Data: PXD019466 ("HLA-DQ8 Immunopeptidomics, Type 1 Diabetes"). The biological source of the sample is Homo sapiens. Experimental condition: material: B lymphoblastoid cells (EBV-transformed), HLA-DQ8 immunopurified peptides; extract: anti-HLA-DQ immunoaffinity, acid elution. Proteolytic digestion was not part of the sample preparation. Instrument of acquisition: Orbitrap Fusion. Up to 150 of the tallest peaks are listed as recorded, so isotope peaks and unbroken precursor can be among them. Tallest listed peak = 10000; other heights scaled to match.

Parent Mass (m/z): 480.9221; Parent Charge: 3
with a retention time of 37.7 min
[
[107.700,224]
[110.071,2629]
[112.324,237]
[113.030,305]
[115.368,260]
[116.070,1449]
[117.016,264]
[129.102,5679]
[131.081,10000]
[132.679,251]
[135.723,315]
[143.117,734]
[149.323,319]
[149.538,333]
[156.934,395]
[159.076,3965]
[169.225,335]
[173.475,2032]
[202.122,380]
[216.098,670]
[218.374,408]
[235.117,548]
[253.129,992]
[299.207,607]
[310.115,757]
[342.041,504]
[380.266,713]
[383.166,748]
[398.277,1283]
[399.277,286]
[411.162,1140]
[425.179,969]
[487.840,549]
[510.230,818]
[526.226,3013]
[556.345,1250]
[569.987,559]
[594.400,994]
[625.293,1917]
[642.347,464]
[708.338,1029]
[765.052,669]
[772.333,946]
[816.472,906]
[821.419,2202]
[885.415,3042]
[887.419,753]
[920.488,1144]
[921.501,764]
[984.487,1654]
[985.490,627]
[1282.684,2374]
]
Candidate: SAGIKVIM[Oxidation]VTGDHP
Confidence: 0.99
Error: +0.2 ppm
Intensity explained: 68%
Bond coverage: 10 of 13
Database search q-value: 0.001
Precursor neutral mass: 1439.744 Da
Order not fixed by the main ion series: S1-A2, I4-K5, G11-D12
Fragment matches: 110.071 [H immonium], 116.070 [y1], 131.081 [a2], 159.076 [b2], 216.098 [b3], 235.117 [y2-H2O], 253.129 [y2], 299.207 [internal GIK], 310.115 [internal GDH], 398.277 [internal GIKV], 399.277 [internal GIKV M+1], 411.162 [internal TGDH], 425.179 [y4], 526.226 [y5], 556.345 [b6], 625.293 [y6], 772.333 [y7], 816.472 [b8], 821.419 [y8-CH4SO], 885.415 [y8], 920.488 [y9-CH4SO], 984.487 [y9], 985.490 [y9 M+1], 1282.684 [y12]